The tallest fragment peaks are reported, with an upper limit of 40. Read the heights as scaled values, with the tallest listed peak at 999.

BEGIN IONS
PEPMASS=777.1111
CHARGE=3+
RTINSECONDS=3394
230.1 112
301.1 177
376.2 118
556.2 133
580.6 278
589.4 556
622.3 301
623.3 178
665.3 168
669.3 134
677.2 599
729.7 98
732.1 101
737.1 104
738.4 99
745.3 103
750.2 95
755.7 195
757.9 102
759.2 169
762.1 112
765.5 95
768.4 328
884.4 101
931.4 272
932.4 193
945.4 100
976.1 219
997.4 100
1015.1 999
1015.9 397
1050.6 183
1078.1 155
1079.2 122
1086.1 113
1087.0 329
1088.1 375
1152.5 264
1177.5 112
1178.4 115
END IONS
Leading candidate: (+229.16)-APPAVMAAVDQALK(+229.16)EFGR
Certainty: 0.90
Alternatives: none in contention
Modifications: a TMT 6/10/11-plex tag on the N-terminus and a TMT 6/10/11-plex tag on K14; Monoisotopic mass: 2328.3030 Da; Precursor mass error: +3.6 ppm; Backbone bonds with an ion: 6 of 17; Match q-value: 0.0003; Source protein: Peroxisomal 2,4-dienoyl-CoA reductase [(3E)-enoyl-CoA-producing] (DECR2, Q9NUI1); Protein's organism: Homo sapiens
Fragment matches: 301.1 = b_1 | 589.4 = y_8^2 | 665.3 = b_5 | 677.2 = y_17^3 | 732.1 = y_11^2 | 768.4 = a_6 | 976.1 = b_15^2 | 1015.1 = y_17^2 | 1078.1 = b_17^2 | 1152.5 = b_10 | 1177.5 = y_8

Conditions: Taxonomy: Homo sapiens. Sample details: material: cultured cells (cell lysate); medium: RPMI with 10% FBS. Proteins were proteolysed with trypsin. Instrument = Orbitrap Fusion Lumos; fragmentation = CID. Fragment tolerance: 0.5 m/z.